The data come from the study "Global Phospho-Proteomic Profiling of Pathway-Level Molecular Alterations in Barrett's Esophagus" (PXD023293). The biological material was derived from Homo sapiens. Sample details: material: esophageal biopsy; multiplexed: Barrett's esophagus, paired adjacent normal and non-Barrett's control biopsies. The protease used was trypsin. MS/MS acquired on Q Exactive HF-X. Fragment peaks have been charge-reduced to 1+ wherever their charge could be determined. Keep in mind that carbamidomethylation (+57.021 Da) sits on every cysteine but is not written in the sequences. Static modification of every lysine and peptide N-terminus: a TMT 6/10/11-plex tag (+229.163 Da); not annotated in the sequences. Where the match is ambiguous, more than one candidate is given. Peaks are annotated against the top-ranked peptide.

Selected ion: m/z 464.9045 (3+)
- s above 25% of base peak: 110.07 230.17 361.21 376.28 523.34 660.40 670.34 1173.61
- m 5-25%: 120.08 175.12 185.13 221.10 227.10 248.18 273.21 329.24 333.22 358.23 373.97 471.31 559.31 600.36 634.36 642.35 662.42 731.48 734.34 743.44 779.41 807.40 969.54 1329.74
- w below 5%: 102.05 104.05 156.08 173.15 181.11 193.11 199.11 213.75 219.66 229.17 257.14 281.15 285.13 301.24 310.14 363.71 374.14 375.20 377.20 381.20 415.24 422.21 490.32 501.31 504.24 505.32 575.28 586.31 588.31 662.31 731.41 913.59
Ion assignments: imm. E at 102.05; imm. M at 104.05; y(1) at 175.12; cleaved tag at 230.17; b(1) at 358.23; y(3) at 375.20; b(2) at 471.31; y(4) at 504.24; y(5) at 575.28; b(3) at 600.36; y(6) at 662.31
Proposed peptide: QLEMSAEAER (confidence 90%)
PTMs: only the fixed ones | Molecular formula: C54[13C]4H98N15[15N]O21S | Matched intensity: 14% | Bond coverage: 8 of 9 | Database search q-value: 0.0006 | Source protein: Plectin (PLEC, Q15149) | Location: 2512-2521 | Taxon: Homo sapiens